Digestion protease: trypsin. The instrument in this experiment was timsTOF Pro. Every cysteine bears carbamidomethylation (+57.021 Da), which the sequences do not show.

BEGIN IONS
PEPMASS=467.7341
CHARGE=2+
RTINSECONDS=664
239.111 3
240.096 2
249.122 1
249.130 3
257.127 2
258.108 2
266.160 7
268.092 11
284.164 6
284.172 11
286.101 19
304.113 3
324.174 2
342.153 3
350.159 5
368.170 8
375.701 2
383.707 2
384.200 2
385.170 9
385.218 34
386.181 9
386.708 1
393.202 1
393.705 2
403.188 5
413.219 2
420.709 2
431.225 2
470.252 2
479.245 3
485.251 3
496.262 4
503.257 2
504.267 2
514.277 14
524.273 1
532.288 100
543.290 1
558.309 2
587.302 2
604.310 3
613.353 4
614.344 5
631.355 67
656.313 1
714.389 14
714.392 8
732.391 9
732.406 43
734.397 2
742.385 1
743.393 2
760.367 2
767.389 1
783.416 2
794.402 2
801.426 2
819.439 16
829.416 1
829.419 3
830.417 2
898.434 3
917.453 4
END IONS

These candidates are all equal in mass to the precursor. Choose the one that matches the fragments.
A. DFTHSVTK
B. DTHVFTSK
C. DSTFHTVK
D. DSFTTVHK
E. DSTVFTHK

Result: E, DSTVFTHK. Matches (b and y ions) = 1 for A, 1 for B, 4 for C, 3 for D and 8 for E.

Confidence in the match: 99%
Assignments:
249.122  int FT
266.160  y2-H2O
284.172  y2
286.101  b3-H2O
304.113  b3
368.170  int FTH-H2O
385.170  b4-H2O
385.218  y3
386.181  int FTH
403.188  b4
485.251  int VFTH
514.277  y4-H2O
532.288  y4
613.353  y5-H2O
631.355  y5
714.392  y6-H2O
732.406  y6
801.426  y7-H2O
819.439  y7